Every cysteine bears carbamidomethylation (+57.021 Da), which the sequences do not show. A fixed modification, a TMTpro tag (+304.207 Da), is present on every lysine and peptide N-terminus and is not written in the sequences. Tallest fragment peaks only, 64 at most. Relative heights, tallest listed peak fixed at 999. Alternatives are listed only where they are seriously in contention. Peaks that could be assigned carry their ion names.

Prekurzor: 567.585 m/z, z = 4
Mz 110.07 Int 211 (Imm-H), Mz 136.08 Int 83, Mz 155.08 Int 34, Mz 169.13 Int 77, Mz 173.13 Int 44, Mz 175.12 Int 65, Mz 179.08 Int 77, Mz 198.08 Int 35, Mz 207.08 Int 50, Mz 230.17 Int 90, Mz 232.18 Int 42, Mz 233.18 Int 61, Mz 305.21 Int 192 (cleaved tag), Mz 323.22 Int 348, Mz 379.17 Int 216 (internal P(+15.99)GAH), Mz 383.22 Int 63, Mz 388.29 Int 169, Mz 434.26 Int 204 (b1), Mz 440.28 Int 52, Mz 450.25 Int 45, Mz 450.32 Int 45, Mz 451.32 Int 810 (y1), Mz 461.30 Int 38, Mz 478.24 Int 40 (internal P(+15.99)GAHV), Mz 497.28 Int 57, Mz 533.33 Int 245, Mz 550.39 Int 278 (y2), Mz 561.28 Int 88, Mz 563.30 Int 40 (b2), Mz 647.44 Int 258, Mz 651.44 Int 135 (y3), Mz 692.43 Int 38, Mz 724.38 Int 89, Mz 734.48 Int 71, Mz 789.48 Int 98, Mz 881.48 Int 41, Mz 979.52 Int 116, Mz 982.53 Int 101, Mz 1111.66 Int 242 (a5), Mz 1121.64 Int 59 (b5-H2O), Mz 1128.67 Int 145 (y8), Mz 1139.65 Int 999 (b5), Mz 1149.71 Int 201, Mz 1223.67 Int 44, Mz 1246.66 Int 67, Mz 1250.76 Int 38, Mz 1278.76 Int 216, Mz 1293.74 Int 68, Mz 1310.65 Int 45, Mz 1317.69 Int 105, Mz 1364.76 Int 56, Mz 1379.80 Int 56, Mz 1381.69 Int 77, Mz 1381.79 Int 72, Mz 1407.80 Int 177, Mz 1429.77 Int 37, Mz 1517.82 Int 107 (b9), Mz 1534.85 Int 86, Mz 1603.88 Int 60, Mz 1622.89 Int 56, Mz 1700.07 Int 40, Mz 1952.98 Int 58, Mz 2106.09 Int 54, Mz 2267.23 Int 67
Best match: EESGKP(+15.99)GAHVTVK
How sure: 45%
Close rivals: EESGKPGAH(+15.99)VTVK (45%)
The doubt is over which residue is modified.
From protein: Heterogeneous nuclear ribonucleoproteins A2/B1 (Hnrnpa2b1, A7VJC2) | Location: 100-112 | Precursor neutral mass: 2266.311 Da

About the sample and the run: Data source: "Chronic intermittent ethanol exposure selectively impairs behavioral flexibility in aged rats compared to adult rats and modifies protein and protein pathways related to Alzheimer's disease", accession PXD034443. Sample source (organism): Rattus norvegicus. Experimental condition: material: hippocampus; time: aged (70 weeks old at start); tmt mix: ethanol gavage and water gavage rats; fraction: 3. Digest: trypsin. Instrument of acquisition: Q Exactive HF.